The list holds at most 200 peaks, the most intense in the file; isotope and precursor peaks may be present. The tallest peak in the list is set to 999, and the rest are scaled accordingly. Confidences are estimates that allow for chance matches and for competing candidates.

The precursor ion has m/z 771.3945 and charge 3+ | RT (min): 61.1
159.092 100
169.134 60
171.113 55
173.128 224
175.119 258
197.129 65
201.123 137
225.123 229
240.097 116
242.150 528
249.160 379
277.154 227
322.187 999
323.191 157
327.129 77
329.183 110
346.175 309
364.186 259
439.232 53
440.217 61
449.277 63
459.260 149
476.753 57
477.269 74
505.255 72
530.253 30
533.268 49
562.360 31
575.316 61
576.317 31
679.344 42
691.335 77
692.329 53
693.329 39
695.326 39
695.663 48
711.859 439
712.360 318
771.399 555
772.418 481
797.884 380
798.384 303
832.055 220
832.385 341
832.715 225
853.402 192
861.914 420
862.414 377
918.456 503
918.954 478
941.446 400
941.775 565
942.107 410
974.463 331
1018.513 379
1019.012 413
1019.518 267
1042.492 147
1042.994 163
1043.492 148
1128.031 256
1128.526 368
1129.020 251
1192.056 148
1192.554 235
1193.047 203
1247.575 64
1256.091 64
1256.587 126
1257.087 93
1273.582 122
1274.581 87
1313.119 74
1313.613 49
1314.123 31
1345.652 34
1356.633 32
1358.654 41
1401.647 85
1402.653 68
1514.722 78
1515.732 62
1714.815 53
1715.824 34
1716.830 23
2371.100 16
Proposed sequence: LYSILQGDSPTKWRTEDFR
Confidence: 0.99
Chemical formula: C104H158N28O32
Calculated monoisotopic mass: 2311.1597 Da
Protein match: U2 snRNP-associated SURP motif-containing protein (U2surp, Q6NV83)
Position in protein: 477-495
Organism: Mus musculus
Observed mass: 2311.162 Da
Annotated peaks: 175.119 y1 +R | 322.187 y2 +F | 711.859 y11++ | 797.884 y13++ +GD | 861.914 y14++ +Q | 918.456 y15++ +L | 1018.513 y17++ +SI | 679.344 y17+++ | 277.154 b2 +LY | 364.186 b3 +S | 477.269 b4 +I | 853.402 y14-NH3++ | 346.175 b3-H2O | 459.260 b4-H2O | 249.160 a2 | 449.277 a4 | 771.399 p+++ | 173.128 internal SI-CO | 201.123 internal SI | 159.092 Imm-W | 323.191 y2 isotope | 712.360 y11++ isotope | 798.384 y13++ isotope | 862.414 y14++ isotope | 918.954 y15++ isotope | 1019.012 y17++ isotope | 1019.518 y17++ 2nd isotope
Likely also present: LQQSLQQGNHSSGSNRLYDLYWQAMR [z=4] - 242.150 b2 | 505.255 y4 | 691.335 y5 | 1358.654 y10 | 1715.824 y13

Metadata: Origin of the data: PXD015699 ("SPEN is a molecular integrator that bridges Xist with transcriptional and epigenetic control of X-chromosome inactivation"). This sample is of Mus musculus origin. Conditions of this sample: material: nuclear extract; extract: GFP-trap immunoprecipitate. For digestion, trypsin was used. The fragmentation method was HCD, and the measurements were made on Q Exactive HF-X.